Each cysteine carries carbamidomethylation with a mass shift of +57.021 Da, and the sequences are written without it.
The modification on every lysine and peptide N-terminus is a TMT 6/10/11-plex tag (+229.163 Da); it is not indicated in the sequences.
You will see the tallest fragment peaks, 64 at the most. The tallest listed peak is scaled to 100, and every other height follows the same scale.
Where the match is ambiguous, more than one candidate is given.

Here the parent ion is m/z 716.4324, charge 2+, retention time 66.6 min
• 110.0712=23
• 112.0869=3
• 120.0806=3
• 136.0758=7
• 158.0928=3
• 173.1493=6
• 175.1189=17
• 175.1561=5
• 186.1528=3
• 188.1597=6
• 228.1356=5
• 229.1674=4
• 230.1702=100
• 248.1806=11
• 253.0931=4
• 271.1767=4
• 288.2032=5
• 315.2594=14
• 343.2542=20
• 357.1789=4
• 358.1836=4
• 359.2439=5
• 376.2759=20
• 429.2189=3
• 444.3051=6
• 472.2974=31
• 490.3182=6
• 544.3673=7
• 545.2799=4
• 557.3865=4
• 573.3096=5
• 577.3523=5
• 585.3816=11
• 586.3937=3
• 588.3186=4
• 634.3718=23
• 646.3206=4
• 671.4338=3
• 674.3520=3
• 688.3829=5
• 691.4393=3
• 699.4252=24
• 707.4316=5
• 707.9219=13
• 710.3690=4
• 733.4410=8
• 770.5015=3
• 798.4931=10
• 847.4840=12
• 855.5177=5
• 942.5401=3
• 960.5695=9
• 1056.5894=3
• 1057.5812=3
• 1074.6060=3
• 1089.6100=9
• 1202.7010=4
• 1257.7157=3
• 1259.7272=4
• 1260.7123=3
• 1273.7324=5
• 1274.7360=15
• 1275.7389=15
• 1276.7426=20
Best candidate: LELNVGSNK - 99%
PTMs: only the fixed ones
Formula: C57[13C]8H112N14[15N]2O19
Theoretical neutral mass: 1430.8499 Da
Precursor error: +0.3 ppm
Cleavages seen: 8 of 8
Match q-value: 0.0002
Neutral mass: 1430.850 Da
Peak labels:
LN internal: 228.1356
cleaved tag: 230.1702
a_1: 315.2594
b_1: 343.2542
ELN internal: 357.1789
y_1: 376.2759
a_2: 444.3051
b_2: 472.2974
y_2: 490.3182
a_3: 557.3865
y_3: 577.3523
b_3: 585.3816
y_4: 634.3718
a_4: 671.4338
b_4: 699.4252
precursor-H2O²⁺: 707.4316
precursor-NH3²⁺: 707.9219
y_5: 733.4410
a_5: 770.5015
b_5: 798.4931
y_6: 847.4840
b_6: 855.5177
b_7: 942.5401
y_7: 960.5695
b_8: 1056.5894
y_8: 1089.6100

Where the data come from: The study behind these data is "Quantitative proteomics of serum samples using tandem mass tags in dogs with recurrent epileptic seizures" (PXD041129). The origin of the sample is Canis lupus. Conditions of this sample: material: serum. Enzyme used for proteolysis: trypsin. Spectra from Q Exactive.